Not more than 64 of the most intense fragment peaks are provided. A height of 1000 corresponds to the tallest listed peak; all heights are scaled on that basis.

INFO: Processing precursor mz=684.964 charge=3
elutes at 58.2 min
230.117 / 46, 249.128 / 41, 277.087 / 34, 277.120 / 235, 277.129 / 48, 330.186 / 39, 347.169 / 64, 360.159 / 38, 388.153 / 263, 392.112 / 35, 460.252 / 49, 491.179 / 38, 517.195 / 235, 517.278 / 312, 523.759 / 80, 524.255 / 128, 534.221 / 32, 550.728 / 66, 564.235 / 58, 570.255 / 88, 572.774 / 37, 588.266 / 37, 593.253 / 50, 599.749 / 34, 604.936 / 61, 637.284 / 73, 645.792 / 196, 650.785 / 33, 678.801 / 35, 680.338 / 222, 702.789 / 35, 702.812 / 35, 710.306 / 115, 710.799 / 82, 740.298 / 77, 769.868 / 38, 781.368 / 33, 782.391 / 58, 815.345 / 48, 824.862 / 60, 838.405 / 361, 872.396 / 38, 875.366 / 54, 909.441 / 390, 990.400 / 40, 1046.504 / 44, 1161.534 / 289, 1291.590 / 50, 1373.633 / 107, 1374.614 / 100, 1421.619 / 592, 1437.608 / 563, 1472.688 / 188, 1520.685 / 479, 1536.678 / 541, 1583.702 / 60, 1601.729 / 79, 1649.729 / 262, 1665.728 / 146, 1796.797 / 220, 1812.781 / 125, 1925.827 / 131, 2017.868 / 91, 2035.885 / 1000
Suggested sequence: (-17.03)-QEFEVM(+15.99)EDHAGTYGLGDR (0.99)
Formula: C87H125N23O33S
Backbone bonds with an ion: 13 of 17
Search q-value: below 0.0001
Protein match: Microtubule-associated protein tau (MAPT, P10636)
Protein positions: 6-23
Taxon: Homo sapiens
Observed mass: 2051.870 Da
Residues whose order the peaks leave open: Q1-E2, G11-T12, G16-R18
Peak annotations:
mz,ion
277.09,internal-M(+15.99)E
277.12,internal-EF
347.17,y3
360.16,a3
388.15,b3
392.11,internal-M(+15.99)ED
460.25,y4
491.18,internal-VM(+15.99)ED
517.20,b4
517.28,y5
523.76,y10++
604.94,y16+++
637.28,y12-NH3++
645.79,y12++
680.34,y6
710.31,y13-H2O++
710.80,y13-NH3++
824.86,y15-NH3++
838.41,y8
909.44,y9
1046.50,y10
1161.53,y11
1437.61,y13
1472.69,y14-CH4SO
1536.68,y14
1601.73,y15-CH4SO
1665.73,y15
1812.78,y16

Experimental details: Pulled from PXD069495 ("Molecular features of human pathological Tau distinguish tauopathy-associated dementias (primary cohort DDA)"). Species: Homo sapiens. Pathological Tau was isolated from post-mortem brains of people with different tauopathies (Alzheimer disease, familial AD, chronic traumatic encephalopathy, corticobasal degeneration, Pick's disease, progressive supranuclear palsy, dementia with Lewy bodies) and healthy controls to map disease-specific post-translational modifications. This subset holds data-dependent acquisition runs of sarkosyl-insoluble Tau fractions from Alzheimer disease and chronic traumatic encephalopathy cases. Recorded for this sample: material: cerebral cortex; clinical group: Alzheimer disease; extract: sarkosyl-insoluble fraction. Protease used: trypsin. The measurements were made on timsTOF Pro.